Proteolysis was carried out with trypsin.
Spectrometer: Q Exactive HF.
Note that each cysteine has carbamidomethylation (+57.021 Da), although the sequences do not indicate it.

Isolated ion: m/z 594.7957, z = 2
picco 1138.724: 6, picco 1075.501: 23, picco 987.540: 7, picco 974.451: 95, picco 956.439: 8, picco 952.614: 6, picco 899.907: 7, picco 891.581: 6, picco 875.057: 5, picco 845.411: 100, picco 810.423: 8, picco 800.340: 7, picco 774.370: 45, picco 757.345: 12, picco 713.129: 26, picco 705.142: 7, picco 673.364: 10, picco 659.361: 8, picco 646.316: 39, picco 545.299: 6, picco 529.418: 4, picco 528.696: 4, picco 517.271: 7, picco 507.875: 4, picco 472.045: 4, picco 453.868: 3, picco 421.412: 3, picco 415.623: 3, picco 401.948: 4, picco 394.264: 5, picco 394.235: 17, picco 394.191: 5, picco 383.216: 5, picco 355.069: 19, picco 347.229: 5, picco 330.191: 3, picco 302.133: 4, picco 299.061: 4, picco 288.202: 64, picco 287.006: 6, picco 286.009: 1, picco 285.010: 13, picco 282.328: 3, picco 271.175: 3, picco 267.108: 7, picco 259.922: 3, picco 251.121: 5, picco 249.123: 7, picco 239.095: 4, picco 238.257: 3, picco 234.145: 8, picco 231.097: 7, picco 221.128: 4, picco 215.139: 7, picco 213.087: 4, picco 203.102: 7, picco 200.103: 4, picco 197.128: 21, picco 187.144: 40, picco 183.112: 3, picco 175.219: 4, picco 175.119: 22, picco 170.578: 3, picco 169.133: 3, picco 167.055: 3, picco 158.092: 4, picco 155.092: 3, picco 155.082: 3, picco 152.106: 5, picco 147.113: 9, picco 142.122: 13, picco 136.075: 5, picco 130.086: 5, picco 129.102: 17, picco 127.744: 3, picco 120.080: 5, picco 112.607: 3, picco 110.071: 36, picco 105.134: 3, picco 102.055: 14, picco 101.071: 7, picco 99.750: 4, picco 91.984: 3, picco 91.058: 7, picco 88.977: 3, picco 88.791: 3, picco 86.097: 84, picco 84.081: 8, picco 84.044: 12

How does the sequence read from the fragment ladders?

Taking the precursor at m/z 594.7957 with its charge of 2+, we get a neutral mass of 1187.577 Da.

Reading the y ions from the C-terminus, with water plus a proton (19.018) as the start:
y1 175.119: +156.101 = R
y2 288.202: +113.083 = L/I
y4 517.271: +229.069 = a gap that may be D + N (this step gives no order)
y5 646.316: +129.045 = E
y6 774.370: +128.054 = Q
y7 845.411: +71.041 = A
y8 974.451: +129.040 = E
y9 1075.501: +101.050 = T
Remainder from the last y ion to MH+: 113.08 = L/I

Partial sequence: LTEAQE<229.069>LR. Each L may be isoleucine.

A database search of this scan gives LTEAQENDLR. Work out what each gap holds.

ND weighs 229.070, for the gap of 229.069.
The whole peptide comes to 1187.578 Da, against 1187.577 measured.

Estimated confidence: near certain, 99%
Peak assignments: imm(E-H2O) (84.044) | imm(L/I) (86.097) | imm(Q) (101.071) | imm(E) (102.055) | y_1-NH3 (158.092) | y_1 (175.119) | a_2 (187.144) | b_2-H2O (197.128) | internal-AQ (200.103) | internal-TE-CO (203.102) | internal-TE-H2O (213.087) | b_2 (215.139) | internal-TE (231.097) | y_2-NH3 (271.175) | y_2 (288.202) | internal-TEA (302.133) | y_4 (517.271) | y_5 (646.316) | y_6-NH3 (757.345) | y_6 (774.370) | y_7 (845.411) | y_8-H2O (956.439) | y_8 (974.451) | y_9 (1075.501)